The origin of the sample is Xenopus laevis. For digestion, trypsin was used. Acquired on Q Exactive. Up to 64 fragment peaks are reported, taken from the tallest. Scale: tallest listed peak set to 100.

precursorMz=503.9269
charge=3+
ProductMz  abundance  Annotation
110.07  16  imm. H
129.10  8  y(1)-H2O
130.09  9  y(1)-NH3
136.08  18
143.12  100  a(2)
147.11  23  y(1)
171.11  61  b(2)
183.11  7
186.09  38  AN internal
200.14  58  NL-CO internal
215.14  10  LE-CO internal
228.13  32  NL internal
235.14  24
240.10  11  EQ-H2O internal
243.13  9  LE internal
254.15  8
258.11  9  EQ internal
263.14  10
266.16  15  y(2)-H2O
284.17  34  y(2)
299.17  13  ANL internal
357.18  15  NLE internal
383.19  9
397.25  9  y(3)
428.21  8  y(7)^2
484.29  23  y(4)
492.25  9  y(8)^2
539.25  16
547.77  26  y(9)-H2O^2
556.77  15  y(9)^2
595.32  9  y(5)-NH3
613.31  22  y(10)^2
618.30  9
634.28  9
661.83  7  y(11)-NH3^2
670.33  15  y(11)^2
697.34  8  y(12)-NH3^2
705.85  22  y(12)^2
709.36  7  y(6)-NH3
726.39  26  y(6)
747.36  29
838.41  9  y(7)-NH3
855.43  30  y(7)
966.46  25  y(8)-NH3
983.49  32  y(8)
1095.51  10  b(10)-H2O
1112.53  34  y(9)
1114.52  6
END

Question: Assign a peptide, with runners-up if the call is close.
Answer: VANLEQENQSLHK (99%)